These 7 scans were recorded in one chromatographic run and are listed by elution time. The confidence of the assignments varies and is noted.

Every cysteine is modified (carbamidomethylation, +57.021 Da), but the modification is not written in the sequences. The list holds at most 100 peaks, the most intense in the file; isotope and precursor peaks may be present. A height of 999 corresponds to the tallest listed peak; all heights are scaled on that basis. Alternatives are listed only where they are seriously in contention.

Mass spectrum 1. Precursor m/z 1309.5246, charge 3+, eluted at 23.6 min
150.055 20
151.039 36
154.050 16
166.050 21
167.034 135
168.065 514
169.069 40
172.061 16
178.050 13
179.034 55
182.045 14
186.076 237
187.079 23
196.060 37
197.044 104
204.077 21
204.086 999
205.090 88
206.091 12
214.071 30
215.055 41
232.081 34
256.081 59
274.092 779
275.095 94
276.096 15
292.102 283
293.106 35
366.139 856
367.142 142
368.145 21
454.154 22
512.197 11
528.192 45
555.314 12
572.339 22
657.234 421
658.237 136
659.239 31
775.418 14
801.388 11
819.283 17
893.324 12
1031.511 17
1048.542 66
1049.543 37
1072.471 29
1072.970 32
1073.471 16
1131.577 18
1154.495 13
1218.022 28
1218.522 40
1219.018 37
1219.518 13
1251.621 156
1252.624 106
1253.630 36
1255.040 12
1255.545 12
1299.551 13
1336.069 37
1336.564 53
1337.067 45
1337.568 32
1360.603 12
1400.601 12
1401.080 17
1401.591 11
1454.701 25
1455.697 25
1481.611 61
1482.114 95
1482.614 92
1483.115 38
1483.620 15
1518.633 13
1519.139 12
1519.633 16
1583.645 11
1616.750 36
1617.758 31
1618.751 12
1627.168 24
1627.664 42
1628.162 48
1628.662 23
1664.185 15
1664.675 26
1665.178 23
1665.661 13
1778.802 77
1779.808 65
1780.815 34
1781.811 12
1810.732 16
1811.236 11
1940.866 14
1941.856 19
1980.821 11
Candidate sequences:
1. AFGSNPN(+2878.02)LTK, probability 0.90
Modified residues: an N-glycan of composition HexNAc5Hex7Fuc1NeuAc2 on N7
Backbone bonds with an ion: 2 of 9
Fragment annotation: 168.065 (oxonium HexNAc-2H2O); 169.069 (oxonium HexNAc-2H2O+i); 186.076 (oxonium HexNAc-H2O); 187.079 (oxonium HexNAc-H2O+i); 204.086 (oxonium HexNAc); 205.090 (oxonium HexNAc+i); 206.091 (oxonium HexNAc+2i); 274.092 (oxonium NeuAc-H2O); 275.095 (oxonium NeuAc-H2O+i); 276.096 (oxonium NeuAc-H2O+2i); 292.102 (oxonium NeuAc); 293.106 (oxonium NeuAc+i); 366.139 (oxonium HexHexNAc); 367.142 (oxonium HexHexNAc+i); 368.145 (oxonium HexHexNAc+2i); 512.197 (oxonium HexHexNAcFuc); 528.192 (oxonium Hex2HexNAc); 555.314 (y5-NH3); 572.339 (y5); 657.234 (oxonium HexHexNAcNeuAc); 658.237 (oxonium HexHexNAcNeuAc+i); 659.239 (oxonium HexHexNAcNeuAc+2i); 801.388 (b8); 1048.542 (Y0); 1049.543 (Y0+i); 1251.621 (Y1); 1252.624 (Y1+i); 1253.630 (Y1+2i); 1454.701 (Y2); 1455.697 (Y2+i); 1616.750 (Y3); 1617.758 (Y3+i); 1618.751 (Y3+2i); 1778.802 (Y4); 1779.808 (Y4+i); 1780.815 (Y4+2i); 1781.811 (Y4+3i); 1940.866 (Y5); 1941.856 (Y5+i)

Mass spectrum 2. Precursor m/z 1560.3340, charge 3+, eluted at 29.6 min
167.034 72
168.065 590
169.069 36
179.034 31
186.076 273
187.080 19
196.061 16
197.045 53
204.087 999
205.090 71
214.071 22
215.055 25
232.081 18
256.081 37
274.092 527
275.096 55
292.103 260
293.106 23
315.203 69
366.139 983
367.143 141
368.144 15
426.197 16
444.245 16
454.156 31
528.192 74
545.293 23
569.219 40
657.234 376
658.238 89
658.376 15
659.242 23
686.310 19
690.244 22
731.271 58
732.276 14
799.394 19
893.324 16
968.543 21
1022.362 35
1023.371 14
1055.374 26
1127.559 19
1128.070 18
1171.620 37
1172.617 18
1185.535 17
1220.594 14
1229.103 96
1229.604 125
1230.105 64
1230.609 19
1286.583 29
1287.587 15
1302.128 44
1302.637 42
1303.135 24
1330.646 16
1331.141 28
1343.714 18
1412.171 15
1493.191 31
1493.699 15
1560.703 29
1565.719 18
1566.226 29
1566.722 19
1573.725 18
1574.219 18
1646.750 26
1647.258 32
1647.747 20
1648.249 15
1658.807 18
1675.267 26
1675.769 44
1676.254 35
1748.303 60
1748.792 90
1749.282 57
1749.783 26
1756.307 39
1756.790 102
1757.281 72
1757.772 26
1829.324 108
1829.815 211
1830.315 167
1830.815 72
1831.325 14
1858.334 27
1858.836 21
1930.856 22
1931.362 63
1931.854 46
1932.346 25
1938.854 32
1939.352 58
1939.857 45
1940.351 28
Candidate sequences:
1. ADGTVNQIEGEATPVN(+2424.87)LTEPAK, probability 0.90
Modified residues: an N-glycan of composition HexNAc5Hex6Fuc1NeuAc1 on N16
Backbone bonds with an ion: 8 of 21
Fragment annotation: 168.065 (oxonium HexNAc-2H2O); 169.069 (oxonium HexNAc-2H2O+i); 186.076 (oxonium HexNAc-H2O); 187.080 (oxonium HexNAc-H2O+i); 204.087 (oxonium HexNAc); 205.090 (oxonium HexNAc+i); 274.092 (oxonium NeuAc-H2O); 275.096 (oxonium NeuAc-H2O+i); 292.103 (oxonium NeuAc); 293.106 (oxonium NeuAc+i); 315.203 (y3); 366.139 (oxonium HexHexNAc); 367.143 (oxonium HexHexNAc+i); 368.144 (oxonium HexHexNAc+2i); 426.197 (b5-H2O); 444.245 (y4); 528.192 (oxonium Hex2HexNAc); 545.293 (y5); 657.234 (oxonium HexHexNAcNeuAc); 658.238 (oxonium HexHexNAcNeuAc+i); 658.376 (y6); 659.242 (oxonium HexHexNAcNeuAc+2i); 686.310 (b7); 799.394 (b8); 968.543 (y9); 1127.559 (Y0²⁺); 1128.070 (Y0²⁺+i); 1185.535 (b12); 1229.103 (Y1²⁺); 1229.604 (Y1²⁺+i); 1230.105 (Y1²⁺+2i); 1230.609 (Y1²⁺+3i); 1286.583 (b13); 1287.587 (b13+i); 1302.128 (Y1+Fuc²⁺); 1302.637 (Y1+Fuc²⁺+i); 1303.135 (Y1+Fuc²⁺+2i); 1330.646 (Y2²⁺); 1331.141 (Y2²⁺+i); 1573.725 (Y5²⁺); 1574.219 (Y5²⁺+i)

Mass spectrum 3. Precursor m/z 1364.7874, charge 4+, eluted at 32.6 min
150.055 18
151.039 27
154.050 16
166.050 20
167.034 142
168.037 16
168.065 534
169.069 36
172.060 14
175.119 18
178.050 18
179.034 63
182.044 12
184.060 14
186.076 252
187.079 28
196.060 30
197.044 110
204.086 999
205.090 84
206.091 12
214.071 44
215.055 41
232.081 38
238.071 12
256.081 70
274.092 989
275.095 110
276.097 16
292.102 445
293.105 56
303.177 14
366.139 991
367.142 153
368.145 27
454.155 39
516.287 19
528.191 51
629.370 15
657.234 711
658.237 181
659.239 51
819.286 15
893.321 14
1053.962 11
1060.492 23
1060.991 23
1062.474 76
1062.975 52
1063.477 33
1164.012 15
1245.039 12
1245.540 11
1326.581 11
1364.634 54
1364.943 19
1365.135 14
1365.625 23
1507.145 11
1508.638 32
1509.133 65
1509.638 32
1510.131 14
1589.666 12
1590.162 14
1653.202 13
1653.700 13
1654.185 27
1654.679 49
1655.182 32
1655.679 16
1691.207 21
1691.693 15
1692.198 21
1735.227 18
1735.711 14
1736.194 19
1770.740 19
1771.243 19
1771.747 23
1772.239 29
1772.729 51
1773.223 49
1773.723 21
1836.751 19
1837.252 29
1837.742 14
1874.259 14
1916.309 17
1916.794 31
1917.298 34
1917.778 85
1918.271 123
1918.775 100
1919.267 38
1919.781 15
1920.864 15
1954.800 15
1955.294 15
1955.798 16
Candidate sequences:
1. QNQCFYNSSYLNVQR plus an N-glycan near 3535 Da; its composition is open, probability 0.90
Fragment annotation: 168.065 (oxonium HexNAc-2H2O); 169.069 (oxonium HexNAc-2H2O+i); 175.119 (y1); 186.076 (oxonium HexNAc-H2O); 187.079 (oxonium HexNAc-H2O+i); 204.086 (oxonium HexNAc); 205.090 (oxonium HexNAc+i); 206.091 (oxonium HexNAc+2i); 274.092 (oxonium NeuAc-H2O); 275.095 (oxonium NeuAc-H2O+i); 276.097 (oxonium NeuAc-H2O+2i); 292.102 (oxonium NeuAc); 293.105 (oxonium NeuAc+i); 303.177 (y2); 366.139 (oxonium HexHexNAc); 367.142 (oxonium HexHexNAc+i); 368.145 (oxonium HexHexNAc+2i); 516.287 (y4); 528.191 (oxonium Hex2HexNAc); 629.370 (y5); 657.234 (oxonium HexHexNAcNeuAc); 658.237 (oxonium HexHexNAcNeuAc+i); 659.239 (oxonium HexHexNAcNeuAc+2i); 1062.474 (Y1²⁺); 1062.975 (Y1²⁺+i); 1063.477 (Y1²⁺+2i); 1164.012 (Y2²⁺); 1245.039 (Y3²⁺); 1245.540 (Y3²⁺+i); 1920.864 (Y0)

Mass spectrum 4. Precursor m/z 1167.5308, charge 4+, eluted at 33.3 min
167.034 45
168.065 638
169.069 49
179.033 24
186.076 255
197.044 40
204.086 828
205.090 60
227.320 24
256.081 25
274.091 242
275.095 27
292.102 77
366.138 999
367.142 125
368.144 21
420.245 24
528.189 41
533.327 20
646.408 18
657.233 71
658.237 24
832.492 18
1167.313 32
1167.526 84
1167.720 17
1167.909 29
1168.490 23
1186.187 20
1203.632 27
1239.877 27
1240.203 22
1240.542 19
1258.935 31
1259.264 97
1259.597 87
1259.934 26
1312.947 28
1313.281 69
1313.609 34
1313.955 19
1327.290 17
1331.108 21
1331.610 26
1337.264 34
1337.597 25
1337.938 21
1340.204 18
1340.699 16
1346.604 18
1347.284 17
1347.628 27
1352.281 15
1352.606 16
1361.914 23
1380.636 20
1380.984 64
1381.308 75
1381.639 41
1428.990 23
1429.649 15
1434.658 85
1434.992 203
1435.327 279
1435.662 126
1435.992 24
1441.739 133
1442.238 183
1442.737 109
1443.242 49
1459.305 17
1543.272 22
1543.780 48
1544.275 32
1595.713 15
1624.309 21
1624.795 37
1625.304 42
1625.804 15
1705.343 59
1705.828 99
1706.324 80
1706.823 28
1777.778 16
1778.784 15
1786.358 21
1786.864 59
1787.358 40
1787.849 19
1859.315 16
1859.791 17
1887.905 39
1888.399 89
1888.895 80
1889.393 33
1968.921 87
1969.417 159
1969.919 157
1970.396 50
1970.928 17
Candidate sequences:
1. MVSHHNLTTGATLINEQWLLTTAK with an N-glycan of about 1988 Da, composition not settled, probability 0.90
Fragment annotation: 168.065 (oxonium HexNAc-2H2O); 169.069 (oxonium HexNAc-2H2O+i); 186.076 (oxonium HexNAc-H2O); 204.086 (oxonium HexNAc); 205.090 (oxonium HexNAc+i); 366.138 (oxonium HexHexNAc); 367.142 (oxonium HexHexNAc+i); 368.144 (oxonium HexHexNAc+2i); 420.245 (y4); 528.189 (oxonium Hex2HexNAc); 533.327 (y5); 646.408 (y6); 832.492 (y7); 1167.526 (precursor⁴⁺); 1203.632 (y10); 1340.204 (Y0²⁺); 1340.699 (Y0²⁺+i); 1441.739 (Y1²⁺); 1442.238 (Y1²⁺+i); 1442.737 (Y1²⁺+2i); 1443.242 (Y1²⁺+3i); 1543.272 (Y2²⁺); 1543.780 (Y2²⁺+i); 1544.275 (Y2²⁺+2i); 1624.309 (Y3²⁺); 1705.343 (Y4²⁺); 1786.358 (Y5²⁺); 1786.864 (Y5²⁺+i); 1787.358 (Y5²⁺+2i); 1787.849 (Y5²⁺+3i)

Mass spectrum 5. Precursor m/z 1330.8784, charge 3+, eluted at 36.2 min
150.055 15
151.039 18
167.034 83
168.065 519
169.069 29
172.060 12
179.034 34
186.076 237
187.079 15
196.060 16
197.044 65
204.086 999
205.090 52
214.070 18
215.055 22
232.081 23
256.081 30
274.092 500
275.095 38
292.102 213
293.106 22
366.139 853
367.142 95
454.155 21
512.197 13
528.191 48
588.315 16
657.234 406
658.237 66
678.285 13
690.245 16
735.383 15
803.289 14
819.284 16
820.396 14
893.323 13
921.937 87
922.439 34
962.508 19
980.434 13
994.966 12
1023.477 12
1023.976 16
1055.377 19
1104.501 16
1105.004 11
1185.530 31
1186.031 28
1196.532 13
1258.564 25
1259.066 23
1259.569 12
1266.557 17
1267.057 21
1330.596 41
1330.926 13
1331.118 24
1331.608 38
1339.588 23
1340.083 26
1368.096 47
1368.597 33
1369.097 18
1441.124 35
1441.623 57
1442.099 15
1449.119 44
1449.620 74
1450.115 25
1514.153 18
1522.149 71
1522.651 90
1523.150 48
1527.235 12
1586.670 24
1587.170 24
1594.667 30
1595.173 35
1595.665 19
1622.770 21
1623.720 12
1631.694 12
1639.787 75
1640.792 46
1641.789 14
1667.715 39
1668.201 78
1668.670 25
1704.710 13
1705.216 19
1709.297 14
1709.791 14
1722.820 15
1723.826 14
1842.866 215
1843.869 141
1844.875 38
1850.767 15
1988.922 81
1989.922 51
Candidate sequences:
1. AGLQAFFQVQECN(+2350.83)K, probability 0.90
Modified residues: an N-glycan of composition HexNAc4Hex5Fuc1NeuAc2 on N13
Backbone bonds with an ion: 3 of 13
Fragment annotation: 168.065 (oxonium HexNAc-2H2O); 169.069 (oxonium HexNAc-2H2O+i); 186.076 (oxonium HexNAc-H2O); 187.079 (oxonium HexNAc-H2O+i); 204.086 (oxonium HexNAc); 205.090 (oxonium HexNAc+i); 274.092 (oxonium NeuAc-H2O); 275.095 (oxonium NeuAc-H2O+i); 292.102 (oxonium NeuAc); 293.106 (oxonium NeuAc+i); 366.139 (oxonium HexHexNAc); 367.142 (oxonium HexHexNAc+i); 512.197 (oxonium HexHexNAcFuc); 528.191 (oxonium Hex2HexNAc); 588.315 (b6); 657.234 (oxonium HexHexNAcNeuAc); 658.237 (oxonium HexHexNAcNeuAc+i); 678.285 (y5); 735.383 (b7); 820.396 (Y0²⁺); 921.937 (Y1²⁺); 922.439 (Y1²⁺+i); 962.508 (b9); 994.966 (Y1+Fuc²⁺); 1023.477 (Y2²⁺); 1023.976 (Y2²⁺+i); 1104.501 (Y3²⁺); 1105.004 (Y3²⁺+i); 1185.530 (Y4²⁺); 1186.031 (Y4²⁺+i); 1266.557 (Y5²⁺); 1267.057 (Y5²⁺+i); 1639.787 (Y0); 1640.792 (Y0+i); 1641.789 (Y0+2i); 1842.866 (Y1); 1843.869 (Y1+i); 1844.875 (Y1+2i); 1988.922 (Y1+Fuc); 1989.922 (Y1+Fuc+i)

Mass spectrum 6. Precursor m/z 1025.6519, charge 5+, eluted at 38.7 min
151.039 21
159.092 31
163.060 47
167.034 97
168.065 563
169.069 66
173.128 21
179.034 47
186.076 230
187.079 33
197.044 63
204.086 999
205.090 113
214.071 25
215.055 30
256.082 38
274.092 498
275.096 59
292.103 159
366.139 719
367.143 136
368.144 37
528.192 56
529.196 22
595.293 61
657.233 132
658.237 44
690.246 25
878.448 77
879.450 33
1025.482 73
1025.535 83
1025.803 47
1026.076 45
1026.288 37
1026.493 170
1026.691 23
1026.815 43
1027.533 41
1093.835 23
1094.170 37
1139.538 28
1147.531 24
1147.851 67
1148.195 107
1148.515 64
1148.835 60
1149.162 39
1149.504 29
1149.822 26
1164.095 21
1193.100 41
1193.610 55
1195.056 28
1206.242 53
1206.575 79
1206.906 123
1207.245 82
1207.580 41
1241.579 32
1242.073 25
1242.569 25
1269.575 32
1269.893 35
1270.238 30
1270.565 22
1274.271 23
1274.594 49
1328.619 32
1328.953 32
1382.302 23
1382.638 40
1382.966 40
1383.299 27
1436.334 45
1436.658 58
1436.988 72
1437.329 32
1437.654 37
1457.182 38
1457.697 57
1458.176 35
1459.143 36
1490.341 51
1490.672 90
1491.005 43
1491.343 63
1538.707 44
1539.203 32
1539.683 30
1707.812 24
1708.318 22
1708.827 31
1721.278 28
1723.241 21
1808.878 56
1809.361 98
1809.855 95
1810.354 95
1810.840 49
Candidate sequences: no confident match

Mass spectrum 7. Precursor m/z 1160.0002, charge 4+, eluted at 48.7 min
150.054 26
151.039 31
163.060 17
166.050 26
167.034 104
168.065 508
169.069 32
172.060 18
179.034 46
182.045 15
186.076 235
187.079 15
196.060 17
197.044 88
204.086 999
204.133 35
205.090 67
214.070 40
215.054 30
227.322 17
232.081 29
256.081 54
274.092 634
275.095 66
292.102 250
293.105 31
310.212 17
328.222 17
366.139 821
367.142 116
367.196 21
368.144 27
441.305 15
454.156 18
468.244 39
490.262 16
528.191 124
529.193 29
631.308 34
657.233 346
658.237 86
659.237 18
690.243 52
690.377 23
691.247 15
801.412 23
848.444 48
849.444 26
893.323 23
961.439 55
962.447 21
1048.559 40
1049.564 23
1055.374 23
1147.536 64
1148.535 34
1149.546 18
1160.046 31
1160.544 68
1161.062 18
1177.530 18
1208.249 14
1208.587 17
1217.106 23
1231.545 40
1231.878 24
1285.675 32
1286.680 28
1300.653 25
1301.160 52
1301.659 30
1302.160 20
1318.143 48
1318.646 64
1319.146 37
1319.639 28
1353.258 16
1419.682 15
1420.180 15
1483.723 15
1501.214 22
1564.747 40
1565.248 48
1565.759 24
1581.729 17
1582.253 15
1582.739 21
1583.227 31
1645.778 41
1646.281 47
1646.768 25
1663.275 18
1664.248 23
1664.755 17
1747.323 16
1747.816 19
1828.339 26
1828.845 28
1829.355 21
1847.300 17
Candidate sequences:
1. GCVLLSYLNETVTVSASLESVR, glycosylated (about 2238 Da of glycan, composition uncertain), taking the precursor as the M+2 isotope peak, probability 0.90
Fragment annotation: 168.065 (oxonium HexNAc-2H2O); 169.069 (oxonium HexNAc-2H2O+i); 186.076 (oxonium HexNAc-H2O); 187.079 (oxonium HexNAc-H2O+i); 204.086 (oxonium HexNAc); 205.090 (oxonium HexNAc+i); 274.092 (oxonium NeuAc-H2O); 275.095 (oxonium NeuAc-H2O+i); 292.102 (oxonium NeuAc); 293.105 (oxonium NeuAc+i); 366.139 (oxonium HexHexNAc); 367.142 (oxonium HexHexNAc+i); 368.144 (oxonium HexHexNAc+2i); 490.262 (y4); 528.191 (oxonium Hex2HexNAc); 529.193 (oxonium Hex2HexNAc+i); 657.233 (oxonium HexHexNAcNeuAc); 658.237 (oxonium HexHexNAcNeuAc+i); 659.237 (oxonium HexHexNAcNeuAc+2i); 690.377 (y6); 848.444 (y8); 849.444 (y8+i); 1048.559 (y10); 1049.564 (y10+i); 1300.653 (Y1²⁺); 1301.160 (Y1²⁺+i); 1301.659 (Y1²⁺+2i); 1302.160 (Y1²⁺+3i)

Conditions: enzyme=trypsin. MS/MS fragmentation: HCD.